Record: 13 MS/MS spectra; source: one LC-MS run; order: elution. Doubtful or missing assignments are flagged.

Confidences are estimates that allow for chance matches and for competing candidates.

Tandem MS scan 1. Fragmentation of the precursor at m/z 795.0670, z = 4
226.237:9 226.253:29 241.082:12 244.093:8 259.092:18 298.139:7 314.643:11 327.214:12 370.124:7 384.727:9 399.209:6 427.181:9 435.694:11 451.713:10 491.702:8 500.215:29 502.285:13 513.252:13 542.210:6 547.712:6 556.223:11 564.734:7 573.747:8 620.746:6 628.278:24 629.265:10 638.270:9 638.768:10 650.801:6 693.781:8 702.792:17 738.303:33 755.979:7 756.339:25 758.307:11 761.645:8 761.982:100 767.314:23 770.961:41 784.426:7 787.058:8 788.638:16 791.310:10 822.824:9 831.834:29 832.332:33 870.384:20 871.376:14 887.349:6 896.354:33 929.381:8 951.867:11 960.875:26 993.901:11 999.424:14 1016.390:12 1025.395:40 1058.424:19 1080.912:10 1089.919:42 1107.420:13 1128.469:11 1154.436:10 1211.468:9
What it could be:
* RQNNDQNEEEEEEEEEEDGNNN[Deamidated]GNRR: probable
* RQNNDQNEEEEEEEEEEDGN[Deamidated]NNGNRR: unlikely
* RQNNDQNEEEEEEEEEEDGNN[Deamidated]NGNRR: unlikely
Localization is not certain.
PTMs: deamidation on N22
Annotation for the leading candidate: 241.082 = int. EE-H2O; 244.093 = int. DQ; 259.092 = int. EE; 314.643 = b5²⁺; 399.209 = b3; 427.181 = b7-NH3²⁺; 435.694 = b7²⁺; 451.713 = y8²⁺; 491.702 = b8-NH3²⁺; 500.215 = b8²⁺; 502.285 = y4; 513.252 = b4; 556.223 = b9-NH3²⁺; 564.734 = b9²⁺; 573.747 = y10²⁺; 620.746 = b10-NH3²⁺; 628.278 = b5; 629.265 = b10²⁺; 638.270 = y11²⁺; 638.768 = y11²⁺ isotope; 693.781 = b11²⁺; 702.792 = y12²⁺; 756.339 = b6; 758.307 = b12²⁺; 767.314 = y13²⁺; 822.824 = b13²⁺; 831.834 = y14²⁺; 832.332 = y14²⁺ isotope; 870.384 = b7; 887.349 = b14²⁺; 896.354 = y15²⁺; 951.867 = b15²⁺; 960.875 = y16²⁺; 999.424 = b8; 1016.390 = b16²⁺; 1025.395 = y17²⁺; 1080.912 = b17²⁺; 1089.919 = y18²⁺; 1128.469 = b9; 1154.436 = y19²⁺; 1211.468 = y20²⁺

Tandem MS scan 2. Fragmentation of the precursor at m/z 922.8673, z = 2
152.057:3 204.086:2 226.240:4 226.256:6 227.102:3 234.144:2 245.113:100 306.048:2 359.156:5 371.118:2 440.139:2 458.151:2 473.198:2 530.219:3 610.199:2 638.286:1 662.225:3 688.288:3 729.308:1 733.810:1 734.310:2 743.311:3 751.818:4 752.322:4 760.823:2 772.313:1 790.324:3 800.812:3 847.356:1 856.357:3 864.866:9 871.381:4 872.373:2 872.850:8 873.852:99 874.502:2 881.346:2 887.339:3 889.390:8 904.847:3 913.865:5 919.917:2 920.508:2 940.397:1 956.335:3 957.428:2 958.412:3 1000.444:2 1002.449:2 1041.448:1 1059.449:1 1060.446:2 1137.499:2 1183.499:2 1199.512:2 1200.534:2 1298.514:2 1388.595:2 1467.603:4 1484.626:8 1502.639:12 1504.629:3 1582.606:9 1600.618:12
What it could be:
* EGSDSADKVS[Phospho]TGTGGGNPE: likely
* EGSDSADKVST[Phospho]GTGGGNPE: unlikely
Localization is not certain.
Annotation for the leading candidate: 227.102 = y2-H2O; 245.113 = y2; 359.156 = y3; 371.118 = b4-H2O; 458.151 = b5-H2O; 473.198 = y5; 530.219 = y6; 662.225 = b7; 688.288 = y8; 751.818 = b17-H3PO4²⁺; 752.322 = b17-H3PO4²⁺ isotope; 772.313 = b8-H2O; 790.324 = b8; 800.812 = b17²⁺; 871.381 = b9-H2O; 889.390 = b9; 913.865 = parent-H2O²⁺; 956.335 = y10; 957.428 = y11-H3PO4; 958.412 = b10-H3PO4; 1059.449 = b11-H3PO4; 1060.446 = b11-H3PO4 isotope; 1183.499 = y12; 1298.514 = y13; 1388.595 = b16-H3PO4; 1502.639 = b17-H3PO4; 1582.606 = b17-H2O; 1600.618 = b17

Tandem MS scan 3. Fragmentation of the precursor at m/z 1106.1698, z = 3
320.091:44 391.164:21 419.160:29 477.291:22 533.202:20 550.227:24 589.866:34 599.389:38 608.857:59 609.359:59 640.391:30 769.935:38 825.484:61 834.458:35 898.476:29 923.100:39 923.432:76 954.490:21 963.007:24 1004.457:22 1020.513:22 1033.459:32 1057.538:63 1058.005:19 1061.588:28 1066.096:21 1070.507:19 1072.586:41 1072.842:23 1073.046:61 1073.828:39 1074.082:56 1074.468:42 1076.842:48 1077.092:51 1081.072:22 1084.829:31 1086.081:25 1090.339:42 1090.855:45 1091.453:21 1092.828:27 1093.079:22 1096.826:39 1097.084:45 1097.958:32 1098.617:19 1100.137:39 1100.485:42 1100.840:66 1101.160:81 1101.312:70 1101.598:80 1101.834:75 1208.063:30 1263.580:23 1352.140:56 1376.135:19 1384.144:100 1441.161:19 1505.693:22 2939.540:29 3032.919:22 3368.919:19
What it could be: no confident match

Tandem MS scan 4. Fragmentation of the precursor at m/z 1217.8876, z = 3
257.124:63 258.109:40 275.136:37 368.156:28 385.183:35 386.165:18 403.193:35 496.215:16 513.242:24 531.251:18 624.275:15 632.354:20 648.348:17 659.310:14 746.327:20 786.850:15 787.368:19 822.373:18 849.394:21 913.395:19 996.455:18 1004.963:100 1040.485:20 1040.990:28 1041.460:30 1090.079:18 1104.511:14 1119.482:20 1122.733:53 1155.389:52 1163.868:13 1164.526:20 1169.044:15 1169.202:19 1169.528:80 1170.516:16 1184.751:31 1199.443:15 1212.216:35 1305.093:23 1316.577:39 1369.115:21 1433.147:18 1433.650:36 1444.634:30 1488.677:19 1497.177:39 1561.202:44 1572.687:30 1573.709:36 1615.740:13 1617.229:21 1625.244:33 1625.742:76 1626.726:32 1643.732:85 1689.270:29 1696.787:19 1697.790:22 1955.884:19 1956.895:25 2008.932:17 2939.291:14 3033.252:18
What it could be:
* GNYAQNHQQQFQQAPSQPHQYQQQQQQQQQ: confident
PTMs: none
Annotation: 257.124 = y2-H2O; 258.109 = y2-NH3; 275.136 = y2; 385.183 = y3-H2O; 386.165 = y3-NH3; 403.193 = y3; 513.242 = y4-H2O; 531.251 = y4; 659.310 = y5; 786.850 = b13²⁺; 787.368 = y6; 822.373 = b14²⁺; 913.395 = b8; 996.455 = y16-NH3²⁺; 1004.963 = y16²⁺; 1040.485 = y17²⁺; 1040.990 = y17²⁺ isotope; 1041.460 = b9; 1104.511 = y18²⁺; 1169.528 = b10; 1212.216 = parent-NH3³⁺; 1305.093 = b22²⁺; 1316.577 = b11; 1369.115 = b23²⁺; 1433.147 = b24²⁺; 1433.650 = b24²⁺ isotope; 1444.634 = b12; 1488.677 = b25-NH3²⁺; 1497.177 = b25²⁺; 1561.202 = b26²⁺; 1572.687 = b13; 1615.740 = a14; 1625.244 = b27²⁺; 1625.742 = b14-H2O; 1626.726 = b14-NH3; 1643.732 = b14; 1689.270 = b28²⁺; 1696.787 = y13; 1697.790 = y13 isotope; 1955.884 = b17; 1956.895 = b17 isotope; 2008.932 = y16

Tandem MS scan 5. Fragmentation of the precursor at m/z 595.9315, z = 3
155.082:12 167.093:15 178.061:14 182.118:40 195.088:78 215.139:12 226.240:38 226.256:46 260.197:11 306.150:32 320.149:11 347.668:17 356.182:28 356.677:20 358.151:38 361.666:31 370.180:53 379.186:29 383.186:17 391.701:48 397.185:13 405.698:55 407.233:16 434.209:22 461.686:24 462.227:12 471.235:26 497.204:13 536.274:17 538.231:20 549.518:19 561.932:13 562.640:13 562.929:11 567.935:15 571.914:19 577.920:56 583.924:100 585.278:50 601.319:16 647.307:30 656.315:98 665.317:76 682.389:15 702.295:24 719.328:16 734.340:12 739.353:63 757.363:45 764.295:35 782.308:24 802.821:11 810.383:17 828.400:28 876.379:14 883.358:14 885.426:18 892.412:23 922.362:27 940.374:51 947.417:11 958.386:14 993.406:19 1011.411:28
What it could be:
* GHYLNATAGTC[Trioxidation]EEMIK: possible
* GHYLNATAGTC[Trioxidation]EEMLK: possible
Leucine and isoleucine cannot be told apart here.
Annotation for the leading candidate: 167.093 = a2; 195.088 = b2; 260.197 = y2; 320.149 = b6-NH3²⁺; 358.151 = b3; 370.180 = b7-H2O²⁺; 379.186 = b7²⁺; 405.698 = b8-H2O²⁺; 434.209 = b9-H2O²⁺; 471.235 = b4; 585.278 = b5; 656.315 = b6; 739.353 = b7-H2O; 757.363 = b7; 782.308 = y6-H2O; 810.383 = b8-H2O; 828.400 = b8; 883.358 = y7-H2O; 885.426 = b9; 940.374 = y8-H2O; 958.386 = y8; 1011.411 = y9-H2O

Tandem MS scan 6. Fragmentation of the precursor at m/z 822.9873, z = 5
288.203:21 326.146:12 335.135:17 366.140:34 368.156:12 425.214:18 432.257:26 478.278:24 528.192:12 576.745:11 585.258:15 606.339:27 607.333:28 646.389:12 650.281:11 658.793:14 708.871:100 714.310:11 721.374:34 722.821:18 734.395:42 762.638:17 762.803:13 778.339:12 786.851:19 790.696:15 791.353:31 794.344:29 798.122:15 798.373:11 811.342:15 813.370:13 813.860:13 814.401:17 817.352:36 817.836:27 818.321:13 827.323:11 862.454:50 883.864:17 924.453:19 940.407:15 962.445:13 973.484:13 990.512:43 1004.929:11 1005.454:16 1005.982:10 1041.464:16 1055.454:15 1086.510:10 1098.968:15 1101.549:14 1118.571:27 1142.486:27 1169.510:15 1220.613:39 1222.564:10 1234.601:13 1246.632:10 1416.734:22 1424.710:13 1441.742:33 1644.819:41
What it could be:
* GNYAQNHQQQFQQAPSQPHQYQQQQQQQQQW[Trp->Kynurenin]LR: possible
Annotation: 288.203 = y2; 335.135 = b3; 425.214 = int. QQAP; 478.278 = y3; 576.745 = b10-NH3²⁺; 585.258 = b10²⁺; 606.339 = y4; 650.281 = b11-NH3²⁺; 658.793 = b11²⁺; 714.310 = b12-NH3²⁺; 722.821 = b12²⁺; 734.395 = y5; 778.339 = b13-NH3²⁺; 786.851 = b13²⁺; 813.370 = b14-H2O²⁺; 813.860 = b14-NH3²⁺; 862.454 = y6; 973.484 = y7-NH3; 990.512 = y7; 1101.549 = y8-NH3; 1118.571 = y8; 1169.510 = b10; 1234.601 = y19²⁺; 1246.632 = y9

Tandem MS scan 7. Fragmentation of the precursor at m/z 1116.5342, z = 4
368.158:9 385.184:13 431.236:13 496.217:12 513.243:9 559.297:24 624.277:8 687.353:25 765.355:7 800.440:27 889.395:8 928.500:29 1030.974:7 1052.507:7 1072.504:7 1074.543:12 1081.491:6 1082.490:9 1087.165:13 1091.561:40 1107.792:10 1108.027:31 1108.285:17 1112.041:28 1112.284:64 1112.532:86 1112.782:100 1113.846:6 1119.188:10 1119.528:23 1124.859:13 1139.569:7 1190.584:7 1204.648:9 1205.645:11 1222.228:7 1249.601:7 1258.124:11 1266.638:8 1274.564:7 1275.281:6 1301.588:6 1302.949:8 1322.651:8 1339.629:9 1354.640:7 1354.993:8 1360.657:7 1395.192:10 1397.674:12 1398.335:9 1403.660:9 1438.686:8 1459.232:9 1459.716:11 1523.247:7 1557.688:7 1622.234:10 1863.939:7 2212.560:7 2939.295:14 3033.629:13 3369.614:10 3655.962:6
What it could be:
* QQQQQQQHQQQQQQQ[Deamidated]QQQFHFQQQQLYQLQQQQR: unlikely
* QQQQQQQHQQQQQQ[Deamidated]QQQQFHFQQQQLYQLQQQQR: unlikely
* QQQQQQQHQQQQQ[Deamidated]QQQQQFHFQQQQLYQLQQQQR: unlikely
Localization is not certain.
Annotation for the leading candidate: 368.158 = b3-NH3; 385.184 = b3; 431.236 = y3; 496.217 = b4-NH3; 513.243 = b4; 559.297 = y4; 624.277 = b5-NH3; 687.353 = y5; 765.355 = b12-NH3²⁺; 800.440 = y6; 928.500 = y7; 1052.507 = y32⁴⁺; 1074.543 = y16²⁺; 1087.165 = b25³⁺; 1091.561 = y8; 1112.041 = parent-H2O⁴⁺; 1112.284 = parent-NH3⁴⁺; 1112.532 = parent-NH3⁴⁺ isotope; 1112.782 = parent-NH3⁴⁺ 2nd isotope; 1124.859 = b26³⁺; 1204.648 = y9; 1205.645 = y9 isotope; 1258.124 = y19-NH3²⁺; 1266.638 = y19²⁺; 1322.651 = y20-NH3²⁺; 1395.192 = y21²⁺; 1523.247 = y23²⁺; 1557.688 = b24-NH3²⁺; 1863.939 = y14

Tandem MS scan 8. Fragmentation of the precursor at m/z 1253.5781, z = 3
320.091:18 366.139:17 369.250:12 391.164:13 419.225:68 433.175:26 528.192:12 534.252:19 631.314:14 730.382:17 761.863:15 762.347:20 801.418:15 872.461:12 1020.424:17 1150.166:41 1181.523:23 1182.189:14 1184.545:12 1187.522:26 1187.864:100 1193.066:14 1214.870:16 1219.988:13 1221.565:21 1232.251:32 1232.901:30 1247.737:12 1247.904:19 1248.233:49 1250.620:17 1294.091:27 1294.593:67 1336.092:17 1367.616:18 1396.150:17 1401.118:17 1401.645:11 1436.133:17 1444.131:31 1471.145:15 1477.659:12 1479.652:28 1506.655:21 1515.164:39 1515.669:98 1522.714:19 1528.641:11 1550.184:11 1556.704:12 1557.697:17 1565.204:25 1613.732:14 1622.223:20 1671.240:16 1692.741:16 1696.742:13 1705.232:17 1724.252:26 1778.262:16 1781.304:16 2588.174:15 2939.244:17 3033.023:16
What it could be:
* VVIGM[Oxidation]DVAASEFYSEDKTYDLNFKEENNN[Deamidated]GSQK: probable
PTMs: oxidation on M5 and deamidation on N29
Annotation: 320.091 = int. GM[Oxidation]D; 369.250 = b4; 419.225 = y4; 433.175 = int. IGM[Oxidation]D; 534.252 = y5; 631.314 = b6; 730.382 = b7; 761.863 = y13²⁺; 801.418 = b8; 872.461 = b9; 1020.424 = y9; 1187.522 = y31³⁺; 1187.864 = y31³⁺ isotope; 1247.904 = parent-NH3³⁺; 1248.233 = parent-NH3³⁺ isotope; 1336.092 = y22²⁺; 1444.131 = y24²⁺; 1471.145 = y25-NH3²⁺; 1479.652 = y25²⁺; 1506.655 = y26-NH3²⁺; 1515.164 = y26²⁺; 1515.669 = y26²⁺ isotope; 1522.714 = y13; 1622.223 = y28²⁺; 1724.252 = y30²⁺

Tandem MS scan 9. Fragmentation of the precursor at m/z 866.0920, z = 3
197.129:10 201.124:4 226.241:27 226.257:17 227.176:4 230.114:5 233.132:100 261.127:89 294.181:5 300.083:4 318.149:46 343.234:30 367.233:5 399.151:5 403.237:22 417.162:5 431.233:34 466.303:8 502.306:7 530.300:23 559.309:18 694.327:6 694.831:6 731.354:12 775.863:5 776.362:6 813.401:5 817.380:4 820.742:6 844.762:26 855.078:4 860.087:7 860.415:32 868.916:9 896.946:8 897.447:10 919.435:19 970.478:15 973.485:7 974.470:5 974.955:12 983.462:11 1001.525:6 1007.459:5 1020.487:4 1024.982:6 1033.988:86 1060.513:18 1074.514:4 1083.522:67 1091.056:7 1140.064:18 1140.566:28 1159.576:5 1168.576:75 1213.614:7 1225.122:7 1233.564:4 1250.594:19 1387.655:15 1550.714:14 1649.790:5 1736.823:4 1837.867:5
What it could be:
* M[Oxidation]LGLVTQTSVYHW[Trp->Kynurenin]SIEGDSEPVK: probable
PTMs: oxidation on M1 and oxidation to kynurenine on W13
Annotation: 197.129 = b2-CH4SO; 201.124 = int. VT; 230.114 = int. TQ; 233.132 = a2; 261.127 = b2; 318.149 = b3; 343.234 = y3; 367.233 = b4-CH4SO; 403.237 = a4; 431.233 = b4; 466.303 = b5-CH4SO; 502.306 = a5; 530.300 = b5; 559.309 = y5; 694.327 = y12²⁺; 694.831 = y12²⁺ isotope; 731.354 = y7; 775.863 = y13²⁺; 776.362 = y13²⁺ isotope; 844.762 = parent-CH4SO³⁺; 860.087 = parent-H2O³⁺; 868.916 = y15²⁺; 919.435 = y16²⁺; 973.485 = y9; 974.470 = y17-H2O²⁺; 974.955 = y17-NH3²⁺; 983.462 = y17²⁺; 1024.982 = y18-H2O²⁺; 1033.988 = y18²⁺; 1060.513 = y10; 1074.514 = y19-H2O²⁺; 1083.522 = y19²⁺; 1140.064 = y20²⁺; 1140.566 = y20²⁺ isotope; 1159.576 = y21-H2O²⁺; 1168.576 = y21²⁺; 1225.122 = y22²⁺; 1233.564 = y11-NH3; 1250.594 = y11; 1387.655 = y12; 1550.714 = y13; 1649.790 = y14; 1736.823 = y15; 1837.867 = y16

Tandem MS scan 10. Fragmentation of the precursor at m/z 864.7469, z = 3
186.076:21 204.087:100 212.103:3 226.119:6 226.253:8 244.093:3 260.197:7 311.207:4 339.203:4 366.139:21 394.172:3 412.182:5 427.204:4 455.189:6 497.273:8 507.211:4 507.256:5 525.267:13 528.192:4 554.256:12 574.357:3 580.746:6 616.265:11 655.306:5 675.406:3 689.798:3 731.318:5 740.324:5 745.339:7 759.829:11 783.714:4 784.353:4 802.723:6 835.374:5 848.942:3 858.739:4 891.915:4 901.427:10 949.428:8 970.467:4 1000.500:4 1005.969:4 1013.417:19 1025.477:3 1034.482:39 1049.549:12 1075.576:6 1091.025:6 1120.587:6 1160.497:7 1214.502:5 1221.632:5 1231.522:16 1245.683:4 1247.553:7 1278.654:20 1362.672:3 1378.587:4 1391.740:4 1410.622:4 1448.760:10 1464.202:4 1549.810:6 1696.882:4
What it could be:
* GEGPAIGIDLGTTYSC[Carbamidomethyl]VGVW[Trp->Kynurenin]QHDR: probable
PTMs: carbamidomethylation on C16 and oxidation to kynurenine on W20
Annotation: 226.119 = int. GPA; 244.093 = b3; 339.203 = int. GPAI; 394.172 = b5-H2O; 412.182 = b5; 427.204 = y3; 497.273 = a6; 507.256 = b6-H2O; 525.267 = b6; 745.339 = y5; 783.714 = y21³⁺; 802.723 = y22³⁺; 835.374 = y14²⁺; 858.739 = parent-H2O³⁺; 891.915 = y15²⁺; 901.427 = y7; 949.428 = y16²⁺; 1000.500 = y8; 1005.969 = y17²⁺; 1025.477 = y18-H2O²⁺; 1034.482 = y18²⁺; 1091.025 = y19²⁺; 1247.553 = y10; 1410.622 = y11

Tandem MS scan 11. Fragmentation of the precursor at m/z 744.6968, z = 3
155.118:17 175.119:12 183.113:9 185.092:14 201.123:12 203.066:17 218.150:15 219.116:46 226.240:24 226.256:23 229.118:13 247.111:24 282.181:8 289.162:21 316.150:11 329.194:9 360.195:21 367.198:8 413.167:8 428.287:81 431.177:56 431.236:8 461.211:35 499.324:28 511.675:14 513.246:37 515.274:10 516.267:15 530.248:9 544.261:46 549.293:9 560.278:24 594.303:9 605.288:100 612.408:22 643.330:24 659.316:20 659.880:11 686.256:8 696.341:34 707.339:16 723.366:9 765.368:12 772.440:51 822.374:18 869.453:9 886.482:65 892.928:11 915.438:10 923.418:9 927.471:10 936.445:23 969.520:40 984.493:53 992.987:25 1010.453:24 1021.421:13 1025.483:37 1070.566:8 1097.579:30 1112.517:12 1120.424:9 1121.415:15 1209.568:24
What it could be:
* SDLDIVSNASC[Carbamidomethyl]TT[Dehydrated]NC[Carbamidomethyl]LAPLAK: probable
PTMs: carbamidomethylation on C11, dehydration on T13 and carbamidomethylation on C15
Annotation: 201.123 = y2-NH3; 203.066 = b2; 218.150 = y2; 282.181 = int. LAP; 316.150 = b3; 413.167 = b4-H2O; 428.287 = y4; 431.177 = b4; 499.324 = y5; 516.267 = a5; 544.261 = b5; 612.408 = y6; 643.330 = b6; 659.316 = y12²⁺; 772.440 = y7; 869.453 = y8-NH3; 886.482 = y8; 915.438 = b9; 969.520 = y9; 1070.566 = y10

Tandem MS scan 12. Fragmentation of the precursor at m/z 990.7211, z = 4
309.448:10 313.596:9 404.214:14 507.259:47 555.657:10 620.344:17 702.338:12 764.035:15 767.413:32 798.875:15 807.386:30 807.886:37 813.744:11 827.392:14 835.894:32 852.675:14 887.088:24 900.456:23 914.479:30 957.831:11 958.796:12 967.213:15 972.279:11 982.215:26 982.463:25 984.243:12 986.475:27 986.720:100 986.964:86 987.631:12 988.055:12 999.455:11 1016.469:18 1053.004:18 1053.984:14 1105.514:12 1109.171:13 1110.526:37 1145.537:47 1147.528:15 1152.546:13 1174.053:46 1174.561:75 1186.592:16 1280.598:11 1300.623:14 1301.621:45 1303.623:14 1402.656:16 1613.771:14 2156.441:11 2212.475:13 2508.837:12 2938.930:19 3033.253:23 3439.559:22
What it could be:
* FEDENFTLKHTGPGILSM[Oxidation]ANAGPNTN[Deamidated]GSQFFIC[Carbamidomethyl]TVK: probable
PTMs: oxidation on M18, deamidation on N26 and carbamidomethylation on C33
Annotation: 507.259 = y4; 620.344 = y5; 702.338 = b19³⁺; 764.035 = b21³⁺; 767.413 = y6; 798.875 = y14-NH3²⁺; 807.386 = y14²⁺; 807.886 = y14²⁺ isotope; 827.392 = y15-NH3²⁺; 835.894 = y15²⁺; 887.088 = b25³⁺; 900.456 = b16²⁺; 914.479 = y7; 1053.004 = b19²⁺; 1145.537 = b21²⁺; 1174.053 = b22²⁺; 1174.561 = b22²⁺ isotope; 1186.592 = y10; 1301.621 = y11; 1402.656 = y12; 1613.771 = y14

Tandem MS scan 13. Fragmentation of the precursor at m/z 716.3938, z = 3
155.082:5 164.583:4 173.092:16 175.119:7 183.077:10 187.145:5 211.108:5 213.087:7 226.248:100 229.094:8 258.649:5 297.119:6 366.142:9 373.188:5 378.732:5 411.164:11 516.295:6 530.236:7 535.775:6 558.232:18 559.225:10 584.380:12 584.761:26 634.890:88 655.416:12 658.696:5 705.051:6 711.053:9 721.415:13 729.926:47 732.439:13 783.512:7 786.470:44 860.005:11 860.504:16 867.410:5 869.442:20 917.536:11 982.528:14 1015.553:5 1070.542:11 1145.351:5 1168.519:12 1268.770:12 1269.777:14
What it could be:
* EANNFLW[Trp->Kynurenin]PFQLKAPLGGLK: possible
Annotation: 173.092 = a2; 183.077 = b2-H2O; 229.094 = int. NN; 297.119 = b3-H2O; 373.188 = int. PFQ; 411.164 = b4-H2O; 558.232 = b5-H2O; 584.380 = y6; 634.890 = y12²⁺; 655.416 = y7; 721.415 = y13-NH3²⁺; 729.926 = y13²⁺; 783.512 = y8; 786.470 = y14²⁺; 860.005 = y15²⁺; 860.504 = y15²⁺ isotope; 1268.770 = y12; 1269.777 = y12 isotope

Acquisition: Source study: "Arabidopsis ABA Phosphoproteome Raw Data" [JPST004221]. Source species: Arabidopsis thaliana. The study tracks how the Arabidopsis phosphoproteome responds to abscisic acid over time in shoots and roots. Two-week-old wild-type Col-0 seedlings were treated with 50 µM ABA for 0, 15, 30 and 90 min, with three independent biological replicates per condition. Experimental condition: strain: Col-0; genotype: wild type; material: shoot; treatment: abscisic acid (ABA); dose: 50 µM; time: 90 min; extract: phosphopeptide enrichment (HAMMOC). Proteins were digested with trypsin. Acquisition: HCD on Q Exactive.